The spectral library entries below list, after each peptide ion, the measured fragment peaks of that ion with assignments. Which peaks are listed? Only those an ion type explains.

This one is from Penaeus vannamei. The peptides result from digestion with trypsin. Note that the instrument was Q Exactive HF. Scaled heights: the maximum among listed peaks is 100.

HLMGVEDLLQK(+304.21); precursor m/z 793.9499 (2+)
110.071/86 (immonium H)
223.155/87 (a2)
251.150/100 (b2)
364.179/44 (b3-H2O)
451.315/54 (y1)
562.348/11 (y2-NH3)
579.375/9 (y2)
692.466/10 (y3)
805.545/11 (y4)
1049.609/9 (y6)
1205.706/11 (y8)
1336.746/15 (y9)
How sure: confident

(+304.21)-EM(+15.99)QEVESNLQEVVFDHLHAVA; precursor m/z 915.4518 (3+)
101.071/33 (immonium Q)
102.055/41 (immonium E)
110.071/73 (immonium H)
242.150/30 (y3-H2O)
397.219/34 (y4)
434.252/68 (b1)
581.287/35 (b2)
709.343/30 (b3)
838.391/100 (b4)
909.456/33 (y8)
937.457/73 (b5)
1008.518/28 (y9)
1066.501/57 (b6)
1267.581/45 (b8)
How sure: confident

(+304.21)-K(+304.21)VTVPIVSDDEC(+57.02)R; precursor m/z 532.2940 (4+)
175.119/38 (y1)
305.208/38 (whole tag)
369.254/34 (b1++)
418.787/29 (b2++)
460.305/82 (b3-H2O++)
464.193/26 (y3)
469.310/60 (b3++)
518.844/100 (b4++)
623.912/38 (b6++)
781.276/69 (y6)
880.345/37 (y7)
How sure: confident